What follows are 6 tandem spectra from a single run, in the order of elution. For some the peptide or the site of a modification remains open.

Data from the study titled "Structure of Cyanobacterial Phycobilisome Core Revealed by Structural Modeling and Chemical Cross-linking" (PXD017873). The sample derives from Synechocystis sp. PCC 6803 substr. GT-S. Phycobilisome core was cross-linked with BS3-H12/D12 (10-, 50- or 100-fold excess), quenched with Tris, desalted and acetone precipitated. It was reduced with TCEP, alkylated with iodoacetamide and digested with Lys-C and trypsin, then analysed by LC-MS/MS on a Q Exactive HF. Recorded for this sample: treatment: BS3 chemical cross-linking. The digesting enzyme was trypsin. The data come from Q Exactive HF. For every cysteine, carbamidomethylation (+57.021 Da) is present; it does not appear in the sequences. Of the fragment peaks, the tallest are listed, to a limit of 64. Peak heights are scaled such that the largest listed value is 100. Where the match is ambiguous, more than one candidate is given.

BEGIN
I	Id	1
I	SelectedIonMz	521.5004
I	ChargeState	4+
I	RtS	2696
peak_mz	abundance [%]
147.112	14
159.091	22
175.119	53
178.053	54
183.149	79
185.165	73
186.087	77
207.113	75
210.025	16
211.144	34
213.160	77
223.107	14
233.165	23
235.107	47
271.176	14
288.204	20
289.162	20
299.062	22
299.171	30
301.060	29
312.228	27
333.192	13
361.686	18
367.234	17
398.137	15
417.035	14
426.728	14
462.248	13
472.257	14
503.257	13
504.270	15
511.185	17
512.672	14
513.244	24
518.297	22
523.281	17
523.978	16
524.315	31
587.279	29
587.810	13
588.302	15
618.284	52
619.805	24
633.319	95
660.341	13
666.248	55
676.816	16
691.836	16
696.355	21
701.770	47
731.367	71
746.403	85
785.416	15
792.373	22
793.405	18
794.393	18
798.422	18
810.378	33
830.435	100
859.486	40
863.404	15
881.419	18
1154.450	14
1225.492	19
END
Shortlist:
  PIFNDNGSGM[+15.9949]HVHQSLWK (prob. 0.80)
  PIFNDNGSGMH[+15.9949]VHQSLWK (prob. 0.05)
Protein: Glutamine synthetase (glnA, P77961)
Location: 262-279
Interpreted peaks (best match): 147.11 [y1], 333.19 [y2], 798.42 [y6], 619.81 [y10²⁺], 691.84 [y12²⁺], 863.40 [y15²⁺], 211.14 [b2], 472.26 [b4], 587.28 [b5], 587.81 [y10-CH4SO²⁺], 183.15 [a2], 159.09 [imm(W)]

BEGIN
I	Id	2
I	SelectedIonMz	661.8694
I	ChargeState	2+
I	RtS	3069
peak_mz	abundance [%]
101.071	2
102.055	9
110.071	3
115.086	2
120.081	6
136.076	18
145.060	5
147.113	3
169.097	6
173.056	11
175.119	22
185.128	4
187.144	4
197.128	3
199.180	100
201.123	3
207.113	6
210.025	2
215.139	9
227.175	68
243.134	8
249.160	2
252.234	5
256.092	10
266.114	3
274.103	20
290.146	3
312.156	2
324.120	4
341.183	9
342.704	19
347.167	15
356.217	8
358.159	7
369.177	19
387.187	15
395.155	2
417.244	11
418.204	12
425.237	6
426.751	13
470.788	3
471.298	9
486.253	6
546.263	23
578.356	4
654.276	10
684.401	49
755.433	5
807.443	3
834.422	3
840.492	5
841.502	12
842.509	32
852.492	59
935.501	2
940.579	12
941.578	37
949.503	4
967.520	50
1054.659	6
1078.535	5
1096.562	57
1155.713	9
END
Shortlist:
  LLES[+27.9949]PAPGIIER (prob. 0.90)
Precursor error: +0.1 ppm
Backbone bonds with an ion: 7 of 11
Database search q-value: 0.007
Protein: ATP synthase subunit alpha (atpA, P27179)
Location: 129-140
Residues the ladder does not order: P7-I9, I10-E11
Interpreted peaks: 175.12 [y1], 417.24 [y3], 684.40 [y6], 342.70 [y6²⁺], 755.43 [y7], 852.49 [y8], 426.75 [y8²⁺], 967.52 [y9], 1096.56 [y10], 227.18 [b2], 356.22 [b3], 949.50 [y9-H2O], 199.18 [a2], 169.10 [int(PA)], 215.14 [int(LE-CO)], 243.13 [int(LE)], 358.16 [int(LES[+27.9949])], 102.06 [imm(E)]

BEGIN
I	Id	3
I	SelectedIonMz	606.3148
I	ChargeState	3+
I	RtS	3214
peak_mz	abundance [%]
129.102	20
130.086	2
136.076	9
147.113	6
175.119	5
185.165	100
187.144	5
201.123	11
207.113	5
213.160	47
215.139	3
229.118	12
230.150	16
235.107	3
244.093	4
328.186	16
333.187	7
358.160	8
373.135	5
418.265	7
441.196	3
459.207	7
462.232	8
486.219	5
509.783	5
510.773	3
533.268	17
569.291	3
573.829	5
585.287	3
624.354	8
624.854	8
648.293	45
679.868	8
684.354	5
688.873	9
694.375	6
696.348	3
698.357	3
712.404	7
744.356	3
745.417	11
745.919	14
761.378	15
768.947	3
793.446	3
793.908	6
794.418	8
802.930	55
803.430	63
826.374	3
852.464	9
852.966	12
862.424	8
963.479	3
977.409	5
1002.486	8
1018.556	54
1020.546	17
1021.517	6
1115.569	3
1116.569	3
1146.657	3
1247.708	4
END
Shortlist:
  VLVN[+0.9840]GAELGTTIDAESAR (prob. 0.90)
Precursor error: +0.6 ppm
Backbone bonds with an ion: 10 of 17
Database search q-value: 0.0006
Protein: ATP synthase epsilon chain (atpC, P26533)
Location: 76-93
Residues the ladder does not order: V1-L2, V3-E7, L8-G9, S16-A17
Interpreted peaks: 175.12 [y1], 333.19 [y3], 462.23 [y4], 533.27 [y5], 648.29 [y6], 761.38 [y7], 862.42 [y8], 963.48 [y9], 213.16 [b2], 684.35 [b7], 744.36 [y7-NH3], 1002.49 [y10-H2O], 1115.57 [y11-H2O], 185.17 [a2], 244.09 [int(N[+0.9840]GA)], 328.19 [int(LVN[+0.9840])], 373.14 [int(N[+0.9840]GAE)], 1116.57 [y11-H2O iso1]

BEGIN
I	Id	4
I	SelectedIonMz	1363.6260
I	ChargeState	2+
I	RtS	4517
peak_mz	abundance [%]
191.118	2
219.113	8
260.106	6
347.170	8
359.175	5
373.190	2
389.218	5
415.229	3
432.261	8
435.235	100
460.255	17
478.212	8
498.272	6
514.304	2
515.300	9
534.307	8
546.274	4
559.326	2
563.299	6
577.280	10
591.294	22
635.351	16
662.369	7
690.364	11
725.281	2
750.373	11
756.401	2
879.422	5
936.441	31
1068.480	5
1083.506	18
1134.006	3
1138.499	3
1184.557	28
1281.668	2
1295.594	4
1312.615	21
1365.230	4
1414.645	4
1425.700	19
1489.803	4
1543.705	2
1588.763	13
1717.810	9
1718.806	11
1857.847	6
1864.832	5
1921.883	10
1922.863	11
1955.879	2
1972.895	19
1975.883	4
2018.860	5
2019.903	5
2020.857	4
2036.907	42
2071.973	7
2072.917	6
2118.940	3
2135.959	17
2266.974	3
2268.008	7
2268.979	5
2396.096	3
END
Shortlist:
  AFIGAMVN[+0.9840]GM[+15.9949]EYLQTFGEDTVPYR (prob. 0.95)
Precursor error: -1.1 ppm
Backbone bonds with an ion: 19 of 23
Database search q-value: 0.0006
Protein: Phycobiliprotein ApcE (apcE, Q55544)
Location: 833-856
Residues the ladder does not order: A1-F2, I3-G4, P22-R24
Interpreted peaks: 435.24 [y3], 534.31 [y4], 635.35 [y5], 750.37 [y6], 879.42 [y7], 936.44 [y8], 1083.51 [y9], 1184.56 [y10], 1312.62 [y11], 1425.70 [y12], 1588.76 [y13], 1717.81 [y14], 1864.83 [y15], 1921.88 [y16], 2036.91 [y17], 2135.96 [y18], 1068.48 [y18²⁺], 2266.97 [y19], 1134.01 [y19²⁺], 219.11 [b2], 389.22 [b4], 460.26 [b5], 591.29 [b6], 690.36 [b7], 1138.50 [b11], 1414.65 [b13], 1295.59 [y11-NH3], 1972.90 [y17-CH4SO], 2018.86 [y17-H2O], 2071.97 [y18-CH4SO], 2118.94 [y18-NH3], 191.12 [a2], 432.26 [a5], 563.30 [a6], 662.37 [a7], 260.11 [int(GAM)], 359.18 [int(GAMV)], 373.19 [int(IGAM)], 1718.81 [y14 iso1]

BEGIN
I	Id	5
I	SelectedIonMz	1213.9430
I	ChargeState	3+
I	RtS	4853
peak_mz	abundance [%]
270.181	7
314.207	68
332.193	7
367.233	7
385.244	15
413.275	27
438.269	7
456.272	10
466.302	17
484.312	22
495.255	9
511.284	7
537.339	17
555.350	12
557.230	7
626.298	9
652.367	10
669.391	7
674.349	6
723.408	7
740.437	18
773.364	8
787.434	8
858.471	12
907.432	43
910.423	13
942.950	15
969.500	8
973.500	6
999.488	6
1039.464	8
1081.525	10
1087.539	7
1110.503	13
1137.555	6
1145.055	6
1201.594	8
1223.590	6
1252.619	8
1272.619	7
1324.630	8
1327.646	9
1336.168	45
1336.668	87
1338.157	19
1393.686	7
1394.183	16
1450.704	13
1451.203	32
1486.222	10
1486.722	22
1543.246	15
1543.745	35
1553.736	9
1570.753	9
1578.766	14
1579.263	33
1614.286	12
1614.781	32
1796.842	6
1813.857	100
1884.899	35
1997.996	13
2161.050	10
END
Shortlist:
  TIVVAANANDPATLQYLAPYTGATLAEHFMYQGK (prob. 0.99)
Precursor error: -0.2 ppm
Backbone bonds with an ion: 24 of 33
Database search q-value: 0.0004
Protein: ATP synthase subunit alpha (atpA, P27179)
Location: 222-255
Termini: one end was not made by the enzyme
Residues the ladder does not order: T1-V3, P11-T13, P19-Y20, T21-A23, Q32-K34
Interpreted peaks: 332.19 [y3], 495.26 [y4], 626.30 [y5], 773.36 [y6], 910.42 [y7], 1039.46 [y8], 1110.50 [y9], 1223.59 [y10], 1324.63 [y11], 1553.74 [y14], 1813.86 [y16], 907.43 [y16²⁺], 1884.90 [y17], 942.95 [y17²⁺], 1998.00 [y18], 999.49 [y18²⁺], 2161.05 [y19], 1145.06 [y20²⁺], 1201.59 [y21²⁺], 1336.17 [y24²⁺], 1393.69 [y25²⁺], 1450.70 [y26²⁺], 1486.22 [y27²⁺], 1543.25 [y28²⁺], 1578.77 [y29²⁺], 1614.29 [y30²⁺], 314.21 [b3], 413.28 [b4], 484.31 [b5], 555.35 [b6], 669.39 [b7], 740.44 [b8], 969.50 [b10], 1796.84 [y16-NH3], 1327.65 [y24-NH3²⁺], 466.30 [b5-H2O], 537.34 [b6-H2O], 652.37 [b7-NH3], 723.41 [b8-NH3], 270.18 [int(VVA)], 511.28 [int(PATLQ)], 674.35 [int(PATLQY)], 1336.67 [y24²⁺ iso1], 1394.18 [y25²⁺ iso1], 1451.20 [y26²⁺ iso1], 1486.72 [y27²⁺ iso1], 1543.75 [y28²⁺ iso1], 1579.26 [y29²⁺ iso1], 1614.78 [y30²⁺ iso1]

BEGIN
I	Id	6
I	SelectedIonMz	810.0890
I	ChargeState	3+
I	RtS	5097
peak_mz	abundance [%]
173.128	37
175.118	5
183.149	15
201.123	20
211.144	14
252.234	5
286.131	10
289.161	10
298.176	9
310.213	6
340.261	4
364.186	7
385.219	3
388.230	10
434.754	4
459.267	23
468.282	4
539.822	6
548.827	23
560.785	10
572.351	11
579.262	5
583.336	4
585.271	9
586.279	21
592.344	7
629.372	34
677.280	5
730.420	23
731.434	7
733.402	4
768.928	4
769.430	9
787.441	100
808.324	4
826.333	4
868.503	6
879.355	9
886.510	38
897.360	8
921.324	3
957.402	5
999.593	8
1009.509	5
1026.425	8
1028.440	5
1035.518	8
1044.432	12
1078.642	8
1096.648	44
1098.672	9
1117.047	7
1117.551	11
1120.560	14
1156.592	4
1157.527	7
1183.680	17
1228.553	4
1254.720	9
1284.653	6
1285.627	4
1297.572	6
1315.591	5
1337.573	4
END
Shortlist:
  SLYSDEMAFLASP[+15.9949]LVGTGIAVNR selected as M+1 (prob. 0.85)
  SLYSDEM[+15.9949]AFLASPLVGTGIAVNR selected as M+1 (prob. 0.05)
Backbone bonds with an ion: 18 of 22
Protein: Uncharacterized protein sll1526 (sll1526, P74360)
Location: 416-438
Residues the ladder does not order: S1-L2, S4-M7
Interpreted peaks (best match): 175.12 [y1], 289.16 [y2], 388.23 [y3], 459.27 [y4], 572.35 [y5], 629.37 [y6], 730.42 [y7], 787.44 [y8], 886.51 [y9], 999.59 [y10], 201.12 [b2], 364.19 [b3], 826.33 [b7], 897.36 [b8], 1044.43 [b9], 1157.53 [b10], 1228.55 [b11], 1315.59 [b12], 769.43 [y8-H2O], 385.22 [y8-H2O²⁺], 868.50 [y9-H2O], 434.75 [y9-H2O²⁺], 677.28 [b6-H2O], 808.32 [b7-H2O], 879.36 [b8-H2O], 1026.43 [b9-H2O], 1297.57 [b12-H2O], 173.13 [a2]